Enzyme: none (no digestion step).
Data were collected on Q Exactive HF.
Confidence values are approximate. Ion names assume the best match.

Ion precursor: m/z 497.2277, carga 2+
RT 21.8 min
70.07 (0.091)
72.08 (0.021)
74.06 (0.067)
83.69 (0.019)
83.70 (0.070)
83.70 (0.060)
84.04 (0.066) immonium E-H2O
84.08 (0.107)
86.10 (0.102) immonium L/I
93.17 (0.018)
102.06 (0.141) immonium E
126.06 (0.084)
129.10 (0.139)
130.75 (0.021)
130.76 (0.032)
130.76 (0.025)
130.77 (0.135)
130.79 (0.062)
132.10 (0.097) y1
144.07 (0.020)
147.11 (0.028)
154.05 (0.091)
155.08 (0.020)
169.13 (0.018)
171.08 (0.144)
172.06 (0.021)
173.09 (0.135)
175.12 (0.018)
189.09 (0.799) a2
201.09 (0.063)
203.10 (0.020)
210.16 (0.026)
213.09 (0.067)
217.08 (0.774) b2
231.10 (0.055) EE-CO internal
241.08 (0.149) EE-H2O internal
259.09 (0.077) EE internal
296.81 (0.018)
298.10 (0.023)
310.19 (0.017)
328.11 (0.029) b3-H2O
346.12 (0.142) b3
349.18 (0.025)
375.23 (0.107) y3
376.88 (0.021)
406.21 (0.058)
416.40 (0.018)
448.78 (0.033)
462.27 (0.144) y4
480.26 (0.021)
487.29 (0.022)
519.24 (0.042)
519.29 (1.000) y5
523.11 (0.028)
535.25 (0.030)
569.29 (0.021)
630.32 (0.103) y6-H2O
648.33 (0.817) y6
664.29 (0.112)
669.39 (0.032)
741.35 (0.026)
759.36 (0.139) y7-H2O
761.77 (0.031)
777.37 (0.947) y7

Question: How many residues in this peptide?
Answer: The peptide is 9 residues long.

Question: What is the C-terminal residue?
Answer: The residue is leucine or isoleucine (L/I).

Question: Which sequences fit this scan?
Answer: SEEEGSSRL (prob. 0.99)

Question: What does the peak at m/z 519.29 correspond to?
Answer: The m/z 519.29 peak is y5, meaning the last 5 residues (GSSRL), charge 1+.

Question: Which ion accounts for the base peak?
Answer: The ion at m/z 519.29 is y5, corresponding to the last 5 residues (GSSRL), charge 1+.